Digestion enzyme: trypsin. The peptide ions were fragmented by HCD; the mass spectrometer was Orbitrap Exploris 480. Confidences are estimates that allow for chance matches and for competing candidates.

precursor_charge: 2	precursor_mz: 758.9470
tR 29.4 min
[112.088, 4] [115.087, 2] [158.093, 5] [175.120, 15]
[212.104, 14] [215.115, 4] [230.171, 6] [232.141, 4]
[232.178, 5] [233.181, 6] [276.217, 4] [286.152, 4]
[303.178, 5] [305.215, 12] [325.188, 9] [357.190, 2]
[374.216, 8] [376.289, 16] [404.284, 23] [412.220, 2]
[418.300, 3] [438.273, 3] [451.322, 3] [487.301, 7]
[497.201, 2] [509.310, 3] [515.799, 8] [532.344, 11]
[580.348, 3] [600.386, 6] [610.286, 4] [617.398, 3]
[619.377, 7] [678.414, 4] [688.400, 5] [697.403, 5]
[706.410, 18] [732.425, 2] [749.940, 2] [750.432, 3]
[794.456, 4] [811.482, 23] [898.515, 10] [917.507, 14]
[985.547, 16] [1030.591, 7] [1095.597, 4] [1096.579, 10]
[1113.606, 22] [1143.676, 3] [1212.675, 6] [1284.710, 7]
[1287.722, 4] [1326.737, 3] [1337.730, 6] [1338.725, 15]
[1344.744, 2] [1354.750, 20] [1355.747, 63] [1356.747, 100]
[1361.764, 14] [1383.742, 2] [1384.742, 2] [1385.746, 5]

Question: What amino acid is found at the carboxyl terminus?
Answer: Arginine [R].

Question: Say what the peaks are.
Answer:
b1 404.284
y8 811.482
y11 1113.606
b4 706.410
y10 985.547
a1 376.289
y1 175.120
int. PN 212.104
b6 917.507
whole tag 305.215
b2 532.344
y9 898.515
y11-17 1096.579
int. PNL 325.188
y4 374.216
b7 1030.591
y5 487.301
b3 619.377
y6 600.386
y3 303.178
y1-17 158.093
y7-17 697.403
b4-18 688.400
immonium R-17 112.088
y11-18 1095.597
y2 232.141
y2-17 215.115
y3-17 286.152
y8-17 794.456
a4 678.414
int. PNLL 438.273
int. PNLLA 509.310
int. PNLLAA 580.348
parent-17^2 750.432
b8 1143.676
parent-18^2 749.940
y4-17 357.190
int. SPNL 412.220

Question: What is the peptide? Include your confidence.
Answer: (tmtpro)-VQSSPNLLAAGR, probability 99%